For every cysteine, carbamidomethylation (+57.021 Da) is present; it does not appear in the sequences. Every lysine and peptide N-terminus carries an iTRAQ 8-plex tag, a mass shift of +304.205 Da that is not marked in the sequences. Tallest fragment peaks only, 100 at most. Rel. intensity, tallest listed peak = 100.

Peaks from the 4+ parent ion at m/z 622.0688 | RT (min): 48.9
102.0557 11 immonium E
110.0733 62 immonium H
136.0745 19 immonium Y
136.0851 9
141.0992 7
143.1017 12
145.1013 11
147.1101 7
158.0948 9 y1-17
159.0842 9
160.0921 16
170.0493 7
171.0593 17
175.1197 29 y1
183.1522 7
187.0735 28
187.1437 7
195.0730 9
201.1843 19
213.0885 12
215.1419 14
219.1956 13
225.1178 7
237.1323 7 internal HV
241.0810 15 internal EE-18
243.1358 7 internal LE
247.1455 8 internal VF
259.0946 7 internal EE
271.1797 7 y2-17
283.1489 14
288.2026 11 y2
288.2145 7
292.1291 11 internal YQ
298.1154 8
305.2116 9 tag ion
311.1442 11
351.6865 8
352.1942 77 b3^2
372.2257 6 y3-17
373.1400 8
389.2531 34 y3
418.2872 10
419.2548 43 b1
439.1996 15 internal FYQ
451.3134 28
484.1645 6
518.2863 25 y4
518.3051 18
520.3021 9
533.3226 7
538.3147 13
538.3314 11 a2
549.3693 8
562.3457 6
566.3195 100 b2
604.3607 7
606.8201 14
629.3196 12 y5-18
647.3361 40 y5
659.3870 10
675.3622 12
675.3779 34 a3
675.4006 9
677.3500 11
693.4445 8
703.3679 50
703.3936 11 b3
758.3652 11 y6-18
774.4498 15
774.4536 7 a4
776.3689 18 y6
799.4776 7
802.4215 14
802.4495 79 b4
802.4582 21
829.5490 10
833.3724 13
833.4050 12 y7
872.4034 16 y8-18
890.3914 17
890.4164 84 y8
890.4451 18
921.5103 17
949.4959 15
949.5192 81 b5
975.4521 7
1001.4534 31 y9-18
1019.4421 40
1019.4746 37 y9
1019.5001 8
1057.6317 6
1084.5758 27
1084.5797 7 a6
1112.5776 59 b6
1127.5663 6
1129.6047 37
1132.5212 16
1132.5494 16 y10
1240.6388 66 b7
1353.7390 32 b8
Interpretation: NFHVFYQLLEGGEEETLR (confident, 99%)
Modified residues: only the fixed ones | Formula: C106[13C]7H169N28[15N]O34 | Mass error: -5.3 ppm | Cleavages seen: 17 of 17 | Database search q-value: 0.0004 | From protein: Unconventional myosin-Ic (Myo1c, Q9WTI7) | Protein's organism: Mus musculus

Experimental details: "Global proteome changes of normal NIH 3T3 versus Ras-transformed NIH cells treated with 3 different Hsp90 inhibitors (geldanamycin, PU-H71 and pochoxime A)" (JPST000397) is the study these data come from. Derived from Mus musculus. Cell pellets after 24 h inhibitor or DMSO treatment; tryptic digestion, iTRAQ 8-plex labelling, peptide fractionation, LC-MS/MS on TripleTOF 5600, quantification with ProteinPilot. Experimental condition: material: cultured fibroblast cells; time: 24 h treatment; medium: DMEM with 10% fetal bovine serum; mixed in run: normal NIH-3T3 and Ras-transformed NIH-3T3 cells treated with vehicle (DMSO), geldanamycin, PU-H71 or pochoxime A. Cleavage enzyme: trypsin. Measured on TripleTOF 5600.